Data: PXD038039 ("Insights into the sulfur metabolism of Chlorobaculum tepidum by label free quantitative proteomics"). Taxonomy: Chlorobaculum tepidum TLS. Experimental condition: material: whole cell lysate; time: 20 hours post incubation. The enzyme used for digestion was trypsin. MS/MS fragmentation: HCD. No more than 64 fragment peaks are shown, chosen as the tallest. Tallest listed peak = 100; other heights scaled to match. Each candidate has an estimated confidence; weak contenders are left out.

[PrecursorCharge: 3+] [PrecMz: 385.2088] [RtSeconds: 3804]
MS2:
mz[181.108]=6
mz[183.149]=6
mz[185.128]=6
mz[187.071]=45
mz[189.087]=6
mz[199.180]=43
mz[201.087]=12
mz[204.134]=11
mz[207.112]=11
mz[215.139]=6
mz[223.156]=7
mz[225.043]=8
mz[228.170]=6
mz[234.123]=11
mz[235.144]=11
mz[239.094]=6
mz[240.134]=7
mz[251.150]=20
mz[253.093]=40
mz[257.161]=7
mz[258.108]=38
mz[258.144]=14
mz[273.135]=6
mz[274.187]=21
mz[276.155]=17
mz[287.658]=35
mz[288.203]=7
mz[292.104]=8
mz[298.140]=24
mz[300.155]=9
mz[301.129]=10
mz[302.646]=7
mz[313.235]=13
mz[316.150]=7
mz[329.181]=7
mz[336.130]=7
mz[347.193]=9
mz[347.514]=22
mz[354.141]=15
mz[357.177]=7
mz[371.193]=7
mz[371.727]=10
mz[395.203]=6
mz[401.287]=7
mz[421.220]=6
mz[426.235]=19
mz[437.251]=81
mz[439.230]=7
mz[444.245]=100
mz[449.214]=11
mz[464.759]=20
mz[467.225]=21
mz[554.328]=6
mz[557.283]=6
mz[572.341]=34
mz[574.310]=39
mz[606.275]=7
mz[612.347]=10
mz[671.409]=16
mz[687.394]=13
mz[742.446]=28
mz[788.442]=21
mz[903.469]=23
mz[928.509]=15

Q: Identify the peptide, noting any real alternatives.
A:
- IHDTLHYVR (confidence 99%)

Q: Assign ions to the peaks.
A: y(2) +VR at 274.187; y(3) +Y at 437.251; y(4) +H at 574.310; y(4)++ at 287.658; y(5) +L at 687.394; y(6) +T at 788.442; y(7) +D at 903.469; y(8)+++ +H at 347.514; b(2) +IH at 251.150; b(4) +DT at 467.225; y(2)-NH3 at 257.161; y(4)-NH3 at 557.283; b(4)-H2O at 449.214; a(2) at 223.156; a(4) at 439.230; internal HDT-H2O at 336.130; internal HDT at 354.141
Probable second peptide in the scan: LLGEAVKPAEK, charge 3, m/z 385.56; its peaks: y(2) at 276.155; y(3) at 347.193; y(4) at 444.245; y(5) at 572.341; y(6) at 671.409; y(7) at 742.446; y(9) at 928.509